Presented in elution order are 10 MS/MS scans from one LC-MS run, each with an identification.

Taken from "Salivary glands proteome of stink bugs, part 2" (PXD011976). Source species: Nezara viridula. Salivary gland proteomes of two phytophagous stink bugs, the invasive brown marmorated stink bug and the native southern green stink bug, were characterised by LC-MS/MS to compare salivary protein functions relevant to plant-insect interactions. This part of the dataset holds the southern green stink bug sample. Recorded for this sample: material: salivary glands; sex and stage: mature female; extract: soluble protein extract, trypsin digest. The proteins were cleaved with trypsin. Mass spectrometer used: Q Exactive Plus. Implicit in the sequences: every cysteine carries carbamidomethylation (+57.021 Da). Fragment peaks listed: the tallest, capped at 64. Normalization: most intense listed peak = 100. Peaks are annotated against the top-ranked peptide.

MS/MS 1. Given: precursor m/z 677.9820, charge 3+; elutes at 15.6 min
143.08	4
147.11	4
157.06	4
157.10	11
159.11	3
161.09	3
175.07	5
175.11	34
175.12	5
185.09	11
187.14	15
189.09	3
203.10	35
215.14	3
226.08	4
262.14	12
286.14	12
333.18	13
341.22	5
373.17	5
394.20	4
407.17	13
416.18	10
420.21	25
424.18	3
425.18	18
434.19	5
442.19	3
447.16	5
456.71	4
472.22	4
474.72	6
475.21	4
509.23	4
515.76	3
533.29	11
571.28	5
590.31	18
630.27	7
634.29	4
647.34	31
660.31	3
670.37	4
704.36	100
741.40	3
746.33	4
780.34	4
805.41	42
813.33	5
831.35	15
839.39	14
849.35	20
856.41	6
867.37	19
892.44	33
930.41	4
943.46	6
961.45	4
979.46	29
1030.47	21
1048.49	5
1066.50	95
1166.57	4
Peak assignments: y(1) 147.11, y(2) 262.14, y(3) 333.18, y(4) 420.21, y(5) 533.29, y(6) 590.31, y(7) 647.34, y(8) 704.36, y(9) 805.41, y(10) 892.44, y(11) 979.46, y(12) 1066.50, b(2) 203.10, b(8) 780.34, b(9) 867.37, y(9)-H2O(2+) 394.20, y(11)-H2O 961.45, y(12)-H2O 1048.49, b(2)-H2O 185.09, b(3)-H2O 286.14, b(4)-H2O 373.17, b(9)-H2O 849.35, a(2) 175.11, SS-H2O internal 157.06, TS-CO internal 161.09, SS internal 175.07, TS internal 189.09
Peptide call: TTTSSSTNSVSSSTGGGLSADK (99%)
Modifications: none
Precursor neutral mass: 2030.924 Da

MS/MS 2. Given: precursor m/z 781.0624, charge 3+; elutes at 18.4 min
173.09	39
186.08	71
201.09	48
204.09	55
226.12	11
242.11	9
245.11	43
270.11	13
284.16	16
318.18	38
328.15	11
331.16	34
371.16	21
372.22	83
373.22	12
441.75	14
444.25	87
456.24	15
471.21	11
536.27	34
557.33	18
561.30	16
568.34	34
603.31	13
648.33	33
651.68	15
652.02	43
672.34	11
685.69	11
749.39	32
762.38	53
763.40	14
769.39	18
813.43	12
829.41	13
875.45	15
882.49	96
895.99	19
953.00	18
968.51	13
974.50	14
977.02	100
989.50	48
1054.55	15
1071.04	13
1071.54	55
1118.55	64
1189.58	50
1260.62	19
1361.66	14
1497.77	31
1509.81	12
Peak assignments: y(4) 444.25, y(5) 557.33, y(8) 882.49, y(8)(2+) 441.75, y(14) 1497.77, y(14)(2+) 749.39, y(15)(2+) 813.43, y(18)(2+) 977.02, y(20)(2+) 1071.04, b(2) 201.09, y(18)-NH3(2+) 968.51, b(3)-H2O 270.11, b(4)-H2O 371.16, b(19)-NH3(2+) 989.50, a(2) 173.09, PTE internal 328.15, PTEK internal 456.24
Peptide call: AESTPTEKPSESSKPVEIPAEK (90%)
Modifications: none
Precursor neutral mass: 2340.165 Da

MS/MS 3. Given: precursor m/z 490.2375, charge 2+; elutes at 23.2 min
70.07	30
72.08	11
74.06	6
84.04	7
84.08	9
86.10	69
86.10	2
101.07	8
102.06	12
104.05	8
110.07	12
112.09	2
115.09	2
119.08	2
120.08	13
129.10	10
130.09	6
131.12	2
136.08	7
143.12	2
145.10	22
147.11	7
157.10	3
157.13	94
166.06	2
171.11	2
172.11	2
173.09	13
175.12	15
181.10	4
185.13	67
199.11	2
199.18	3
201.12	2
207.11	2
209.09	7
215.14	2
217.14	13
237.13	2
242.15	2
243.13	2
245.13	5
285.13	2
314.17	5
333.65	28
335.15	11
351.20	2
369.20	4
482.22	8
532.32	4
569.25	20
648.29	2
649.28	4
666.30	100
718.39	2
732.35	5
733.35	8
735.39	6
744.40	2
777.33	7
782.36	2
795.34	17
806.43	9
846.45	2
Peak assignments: y(1) 175.12, y(2) 335.15, y(3) 482.22, y(4) 569.25, y(4)(2+) 285.13, y(5) 666.30, y(5)(2+) 333.65, y(6) 795.34, b(2) 185.13, b(3) 314.17, y(5)-H2O 648.29, y(5)-NH3 649.28, y(6)-H2O 777.33, a(2) 157.13, LE-CO internal 215.14, LE internal 243.13, imm(P) 70.07, imm(E-H2O) 84.04, imm(L/I) 86.10, imm(E) 102.06, imm(R-NH3) 112.09, imm(F) 120.08
Peptide call: ALEPSFCR (99%)
Modifications: only the fixed ones
Precursor neutral mass: 978.460 Da

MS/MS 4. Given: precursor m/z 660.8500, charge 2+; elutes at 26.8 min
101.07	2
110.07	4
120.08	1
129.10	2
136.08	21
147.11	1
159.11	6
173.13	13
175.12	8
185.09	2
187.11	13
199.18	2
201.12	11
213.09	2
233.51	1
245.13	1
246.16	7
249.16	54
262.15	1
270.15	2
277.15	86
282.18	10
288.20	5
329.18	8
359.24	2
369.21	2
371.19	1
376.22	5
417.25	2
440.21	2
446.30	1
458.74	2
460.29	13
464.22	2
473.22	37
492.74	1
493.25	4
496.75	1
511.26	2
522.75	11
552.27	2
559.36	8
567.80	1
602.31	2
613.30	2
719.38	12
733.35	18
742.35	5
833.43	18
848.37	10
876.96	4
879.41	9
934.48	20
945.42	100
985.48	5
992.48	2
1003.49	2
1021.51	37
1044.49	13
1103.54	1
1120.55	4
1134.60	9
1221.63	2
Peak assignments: y(1) 175.12, y(2) 246.16, y(3) 359.24, y(4) 460.29, y(5) 559.36, y(6) 719.38, y(7) 833.43, y(8) 934.48, y(9) 1021.51, y(9)(2+) 511.26, y(10) 1134.60, y(10)(2+) 567.80, y(11) 1221.63, b(2) 187.11, y(8)-H2O(2+) 458.74, y(9)-H2O 1003.49, b(3)-H2O 282.18, b(4)-H2O 369.21, b(9)-NH3 945.42, a(2) 159.11, SL-CO internal 173.13, SL internal 201.12
Peptide call: VSLSTNCVTIAR (99%)
Modifications: only the fixed ones
Precursor neutral mass: 1319.685 Da
Another precursor seems to contribute: YLVPDSNDEIR [z=2] - b(2) 277.15, y(2) 288.20, b(3) 376.22, y(3) 417.25, y(6) 733.35, y(7) 848.37, y(9) 1044.49

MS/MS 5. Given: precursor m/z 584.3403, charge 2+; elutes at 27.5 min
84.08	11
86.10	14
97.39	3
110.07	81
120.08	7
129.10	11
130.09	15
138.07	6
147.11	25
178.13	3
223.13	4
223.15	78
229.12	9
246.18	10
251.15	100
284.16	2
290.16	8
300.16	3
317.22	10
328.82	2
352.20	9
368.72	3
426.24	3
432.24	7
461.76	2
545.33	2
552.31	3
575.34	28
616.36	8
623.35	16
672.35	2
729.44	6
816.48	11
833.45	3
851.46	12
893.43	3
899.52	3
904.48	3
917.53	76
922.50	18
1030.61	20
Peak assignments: y(1) 147.11, y(2) 246.18, y(3) 317.22, y(4) 432.24, y(5) 545.33, y(6) 616.36, y(7) 729.44, y(8) 816.48, y(9) 917.53, y(10) 1030.61, b(2) 251.15, b(3) 352.20, b(5) 552.31, b(6) 623.35, b(7)(2+) 368.72, b(8) 851.46, b(8)(2+) 426.24, b(9) 922.50, y(1)-H2O 129.10, y(1)-NH3 130.09, y(9)-H2O 899.52, b(8)-H2O 833.45, b(9)-H2O 904.48, a(2) 223.15, p-H2O(2+) 575.34, LD internal 229.12, ALD internal 300.16, imm(K-NH3) 84.08, imm(L/I) 86.10, imm(H) 110.07
Peptide call: HLTSLALDAVK (99%)
Modifications: none
Precursor neutral mass: 1166.666 Da

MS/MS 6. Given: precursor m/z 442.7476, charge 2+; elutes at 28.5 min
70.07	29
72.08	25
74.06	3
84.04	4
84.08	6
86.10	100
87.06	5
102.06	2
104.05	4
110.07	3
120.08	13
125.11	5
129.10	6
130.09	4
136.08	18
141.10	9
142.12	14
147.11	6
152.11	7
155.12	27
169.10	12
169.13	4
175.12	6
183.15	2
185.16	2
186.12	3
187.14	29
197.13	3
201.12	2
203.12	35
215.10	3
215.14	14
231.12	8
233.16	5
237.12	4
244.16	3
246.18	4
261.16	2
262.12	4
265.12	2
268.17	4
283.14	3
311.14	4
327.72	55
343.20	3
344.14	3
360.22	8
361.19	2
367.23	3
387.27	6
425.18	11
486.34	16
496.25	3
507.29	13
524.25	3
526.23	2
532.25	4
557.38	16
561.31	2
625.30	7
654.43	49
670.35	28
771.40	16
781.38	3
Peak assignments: y(1) 147.11, y(2) 246.18, y(3) 360.22, y(4) 507.29, y(5) 670.35, y(6) 771.40, b(2) 215.14, y(1)-H2O 129.10, y(1)-NH3 130.09, y(3)-NH3 343.20, b(2)-H2O 197.13, a(2) 187.14, TY-CO internal 237.12, FN internal 262.12, TY internal 265.12, YF-CO internal 283.14, YF internal 311.14, FNV internal 361.19, YFN internal 425.18, TYFN internal 526.23, imm(V) 72.08, imm(T) 74.06, imm(K-NH3) 84.08, imm(L/I) 86.10, imm(N) 87.06, imm(F) 120.08, imm(Y) 136.08
Peptide call: LTYFNVK (99%)
Modifications: none
Precursor neutral mass: 883.481 Da
Another precursor seems to contribute: VMPAVVIR [z=2] - y(1) 175.12, b(2) 231.12, y(3) 387.27, y(4) 486.34, y(5) 557.38, y(6) 654.43

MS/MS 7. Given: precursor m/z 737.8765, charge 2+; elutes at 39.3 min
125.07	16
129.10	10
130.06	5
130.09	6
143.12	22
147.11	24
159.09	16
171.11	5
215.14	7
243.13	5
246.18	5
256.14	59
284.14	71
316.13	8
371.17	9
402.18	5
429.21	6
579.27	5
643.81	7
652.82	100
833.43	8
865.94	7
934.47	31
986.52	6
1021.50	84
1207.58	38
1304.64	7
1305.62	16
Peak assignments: y(1) 147.11, y(2) 246.18, y(7) 833.43, y(8) 934.47, y(9) 1021.50, y(10) 1207.58, y(11) 1304.64, y(11)(2+) 652.82, b(2) 171.11, y(1)-H2O 129.10, y(1)-NH3 130.09, y(11)-H2O(2+) 643.81, a(2) 143.12, PW-CO internal 256.14, PW internal 284.14, PWS internal 371.17, imm(W) 159.09
Peptide call: GLPWSTTEEDIVK (99%)
Modifications: none
Precursor neutral mass: 1473.738 Da

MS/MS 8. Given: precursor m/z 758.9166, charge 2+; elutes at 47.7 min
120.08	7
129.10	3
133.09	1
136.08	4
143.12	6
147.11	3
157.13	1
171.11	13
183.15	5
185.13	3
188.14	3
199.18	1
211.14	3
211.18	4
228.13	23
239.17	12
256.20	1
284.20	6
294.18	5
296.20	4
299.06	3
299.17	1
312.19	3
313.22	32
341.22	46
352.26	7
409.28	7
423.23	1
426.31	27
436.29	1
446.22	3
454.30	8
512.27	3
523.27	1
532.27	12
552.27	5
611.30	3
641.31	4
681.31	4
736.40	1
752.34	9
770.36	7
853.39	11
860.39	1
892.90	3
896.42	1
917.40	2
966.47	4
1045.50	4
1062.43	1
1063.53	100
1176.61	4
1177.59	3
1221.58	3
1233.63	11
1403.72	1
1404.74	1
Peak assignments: y(1) 147.11, y(2) 294.18, y(3) 423.23, y(4) 552.27, y(5) 681.31, y(6) 752.34, y(7) 853.39, y(8) 966.47, y(9) 1063.53, y(9)(2+) 532.27, y(10) 1176.61, y(11) 1233.63, y(13) 1403.72, b(2) 171.11, b(3) 284.20, b(4) 341.22, b(5) 454.30, y(1)-H2O 129.10, y(9)-H2O 1045.50, y(9)-H2O(2+) 523.27, b(5)-H2O 436.29, a(2) 143.12, a(3) 256.20, a(4) 313.22, a(5) 426.31, LP-CO internal 183.15, LP internal 211.14, GLG internal 228.13, PLT internal 312.19, PLTAE internal 512.27, PLTAEE internal 641.31, imm(F) 120.08
Peptide call: IGLGLPLTAEEEFK (99%)
Modifications: none
Precursor neutral mass: 1515.819 Da

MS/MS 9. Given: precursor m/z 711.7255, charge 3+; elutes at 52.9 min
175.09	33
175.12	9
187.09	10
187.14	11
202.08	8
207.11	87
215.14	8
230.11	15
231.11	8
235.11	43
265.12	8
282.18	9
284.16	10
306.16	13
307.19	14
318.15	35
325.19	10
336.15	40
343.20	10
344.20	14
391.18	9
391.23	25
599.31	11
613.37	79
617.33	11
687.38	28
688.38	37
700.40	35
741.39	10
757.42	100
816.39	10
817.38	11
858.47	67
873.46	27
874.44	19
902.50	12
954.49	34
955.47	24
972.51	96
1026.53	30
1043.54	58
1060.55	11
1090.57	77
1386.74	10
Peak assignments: y(1) 175.12, y(5) 613.37, y(5)(2+) 307.19, y(6) 700.40, y(7) 757.42, y(8) 858.47, y(9) 972.51, y(10) 1043.54, b(2) 235.11, b(3) 336.15, y(9)-H2O 954.49, y(9)-NH3 955.47, y(10)-NH3 1026.53, y(14)-NH3(2+) 741.39, b(3)-H2O 318.15, b(6)-H2O 617.33, a(2) 207.11, TL-CO internal 187.14, TL internal 215.14, TQ internal 230.11, YT internal 265.12, LTQ-H2O internal 325.19, LTQ internal 343.20
Peptide call: AYTLSVLTQLANTGSPIVER (90%)
Modifications: none
Precursor neutral mass: 2132.155 Da

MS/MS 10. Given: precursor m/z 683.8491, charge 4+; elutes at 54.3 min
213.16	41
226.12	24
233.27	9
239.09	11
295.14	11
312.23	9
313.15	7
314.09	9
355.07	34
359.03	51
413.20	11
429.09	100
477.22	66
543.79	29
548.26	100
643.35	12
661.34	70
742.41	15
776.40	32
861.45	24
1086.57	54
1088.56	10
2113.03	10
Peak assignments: y(4) 477.22, y(5) 548.26, y(6) 661.34, y(8) 861.45, y(10) 1086.57, y(10)(2+) 543.79, b(2) 213.16, b(3) 312.23, b(7) 776.40, PQ internal 226.12, PQS-H2O internal 295.14, PQS internal 313.15, PSVE internal 413.20
Peptide call: VIVFEGMPSVETTANAPQSLLAGMNR (90%)
Modifications: none
Precursor neutral mass: 2731.367 Da